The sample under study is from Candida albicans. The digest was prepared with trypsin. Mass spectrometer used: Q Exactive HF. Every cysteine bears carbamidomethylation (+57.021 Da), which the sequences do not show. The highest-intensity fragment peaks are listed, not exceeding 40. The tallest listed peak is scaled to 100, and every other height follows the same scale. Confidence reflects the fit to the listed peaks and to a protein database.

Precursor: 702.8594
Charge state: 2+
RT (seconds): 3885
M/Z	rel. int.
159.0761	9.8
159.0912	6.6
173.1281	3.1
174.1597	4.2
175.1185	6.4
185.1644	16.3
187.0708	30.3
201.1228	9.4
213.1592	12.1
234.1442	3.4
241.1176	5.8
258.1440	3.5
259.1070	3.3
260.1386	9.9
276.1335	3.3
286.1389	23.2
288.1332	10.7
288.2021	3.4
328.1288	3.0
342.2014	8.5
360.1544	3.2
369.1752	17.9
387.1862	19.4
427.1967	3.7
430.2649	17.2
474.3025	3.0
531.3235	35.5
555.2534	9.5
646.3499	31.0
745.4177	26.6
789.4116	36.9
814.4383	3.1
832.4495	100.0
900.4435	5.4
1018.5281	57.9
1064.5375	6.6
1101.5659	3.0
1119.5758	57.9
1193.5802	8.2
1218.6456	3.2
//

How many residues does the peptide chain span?
Peptide length = 13 residues.

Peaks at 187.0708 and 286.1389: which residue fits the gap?
They sit 99.0681 apart, and that matches valine (V) (residue mass 99.0684).

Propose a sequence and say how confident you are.
DAVTWSVDGSVIR (secure, 99%)

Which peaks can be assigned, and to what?
159.0761 (a2); 159.0912 (immonium W); 173.1281 (internal VT-CO); 175.1185 (y1); 185.1644 (internal VI-CO); 187.0708 (b2); 201.1228 (internal VT); 213.1592 (internal VI); 258.1440 (a3); 260.1386 (internal TW-CO); 286.1389 (b3); 288.1332 (internal TW); 288.2021 (y2); 369.1752 (b4-H2O); 387.1862 (b4); 474.3025 (y4); 531.3235 (y5); 555.2534 (b5-H2O); 646.3499 (y6); 745.4177 (y7); 814.4383 (y8-H2O); 832.4495 (y8); 1018.5281 (y9); 1101.5659 (y10-H2O); 1119.5758 (y10); 1218.6456 (y11)

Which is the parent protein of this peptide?
Crh-like protein CRH11 (CRH11, Q5AFA2), residues 170 to 182.

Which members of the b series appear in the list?
b2, b3 and b4.